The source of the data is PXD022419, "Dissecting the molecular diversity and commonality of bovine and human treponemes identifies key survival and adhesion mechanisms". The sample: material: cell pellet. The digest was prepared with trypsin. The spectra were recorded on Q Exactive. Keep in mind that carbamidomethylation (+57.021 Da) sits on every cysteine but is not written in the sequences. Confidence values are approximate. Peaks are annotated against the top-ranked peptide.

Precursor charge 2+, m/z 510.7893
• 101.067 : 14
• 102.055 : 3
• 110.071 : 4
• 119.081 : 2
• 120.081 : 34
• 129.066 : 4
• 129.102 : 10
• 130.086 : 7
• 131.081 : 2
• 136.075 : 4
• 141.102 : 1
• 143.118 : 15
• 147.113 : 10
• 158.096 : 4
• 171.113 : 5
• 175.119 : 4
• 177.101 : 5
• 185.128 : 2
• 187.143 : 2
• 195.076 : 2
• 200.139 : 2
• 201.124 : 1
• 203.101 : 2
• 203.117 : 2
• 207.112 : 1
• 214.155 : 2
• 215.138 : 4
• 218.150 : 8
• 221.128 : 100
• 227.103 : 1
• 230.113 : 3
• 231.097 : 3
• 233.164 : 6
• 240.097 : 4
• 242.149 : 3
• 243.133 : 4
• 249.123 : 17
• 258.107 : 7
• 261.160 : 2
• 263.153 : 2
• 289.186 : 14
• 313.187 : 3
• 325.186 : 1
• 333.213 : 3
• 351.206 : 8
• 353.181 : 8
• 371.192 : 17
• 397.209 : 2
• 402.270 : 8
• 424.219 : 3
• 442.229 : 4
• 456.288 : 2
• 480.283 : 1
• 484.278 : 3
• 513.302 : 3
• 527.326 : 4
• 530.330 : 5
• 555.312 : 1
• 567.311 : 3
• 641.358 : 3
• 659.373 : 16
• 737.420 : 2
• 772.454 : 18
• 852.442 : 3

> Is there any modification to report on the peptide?
No, there is none to report.

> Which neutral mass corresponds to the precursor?
With 1.00728 as the proton mass, (m/z − 1.00728) × 2 = 1019.564 Da.

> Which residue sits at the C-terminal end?
K, lysine.

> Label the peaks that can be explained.
| m/z | ion |
|---|---|
| 102.055 | Imm-E |
| 120.081 | Imm-F |
| 129.102 | y1-H2O |
| 130.086 | y1-NH3 |
| 147.113 | y1 |
| 185.128 | internal-LA |
| 200.139 | y2-H2O |
| 201.124 | y2-NH3 |
| 214.155 | internal-QL-CO |
| 215.138 | internal-IE-CO |
| 218.150 | y2 |
| 221.128 | a2 |
| 230.113 | internal-EQ-CO |
| 233.164 | internal-FI-CO |
| 240.097 | internal-EQ-H2O |
| 242.149 | internal-QL |
| 243.133 | internal-IE |
| 249.123 | b2 |
| 258.107 | internal-EQ |
| 261.160 | internal-FI |
| 289.186 | y3 |
| 313.187 | internal-QLA |
| 353.181 | internal-IEQ-H2O |
| 371.192 | internal-IEQ |
| 402.270 | y4 |
| 442.229 | internal-EQLA |
| 484.278 | internal-IEQL |
| 513.302 | y5-NH3 |
| 530.330 | y5 |
| 641.358 | y6-H2O |
| 659.373 | y6 |
| 772.454 | y7 |

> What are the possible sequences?
TFIEQLAAK
Confidence: almost certain, 99%
Likely interfering peptide: AVDGISFSVK (2+), giving b2 171.113, y3 333.213, y4 480.283, y5 567.311, y7 737.420, y8 852.442